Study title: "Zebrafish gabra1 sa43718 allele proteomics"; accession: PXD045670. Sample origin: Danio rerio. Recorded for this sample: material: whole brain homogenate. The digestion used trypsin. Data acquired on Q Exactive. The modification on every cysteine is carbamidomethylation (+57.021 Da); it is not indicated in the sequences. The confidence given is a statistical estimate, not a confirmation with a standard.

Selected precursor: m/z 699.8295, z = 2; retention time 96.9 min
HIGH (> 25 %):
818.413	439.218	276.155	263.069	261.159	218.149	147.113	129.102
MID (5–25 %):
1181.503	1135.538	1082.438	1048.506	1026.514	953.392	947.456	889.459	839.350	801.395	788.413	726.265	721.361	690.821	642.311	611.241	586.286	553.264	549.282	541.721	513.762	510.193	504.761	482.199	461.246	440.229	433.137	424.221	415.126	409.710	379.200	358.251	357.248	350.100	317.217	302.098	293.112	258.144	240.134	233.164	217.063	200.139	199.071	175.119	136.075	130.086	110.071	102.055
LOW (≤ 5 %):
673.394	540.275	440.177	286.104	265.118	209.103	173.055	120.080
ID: DGEAHTDLNEVAK, 0.99
Modifications: none
Theoretical neutral mass: 1397.6423 Da
Precursor mass error: +1.5 ppm
Intensity explained: 38%
Cleavages seen: 12 of 12
Protein: Apoptosis-inducing factor 1, mitochondrial (aifm1, A0A8M2BCB6)
Protein positions: 729-741
Taxon: Danio rerio
Measured neutral mass: 1397.644 Da
Order not shown by the fragments: none
Ions assigned:
ion	m/z
y1	147.113
y2	218.149
y3	317.217
y7	788.413
y8	889.459
y9	1026.514
y9++	513.762
y10++	549.282
y12++	642.311
b2	173.055
b3	302.098
b5	510.193
b6	611.241
b7	726.265
b8	839.350
b9	953.392
b10	1082.438
b10++	541.721
b11	1181.503
y1-H2O	129.102
y1-NH3	130.086
y2-H2O	200.139
y9-H2O++	504.761
y10-H2O++	540.275
a5	482.199
precursor-H2O++	690.821
E immonium	102.055
H immonium	110.071
Probably mixed in: M(ox)DSTEPPYSQAR (2+), giving y1 175.119, b2 263.069, b3 350.100, y4 461.246, y6 721.361, y7 818.413, y8 947.456, y9 1048.506, y10 1135.538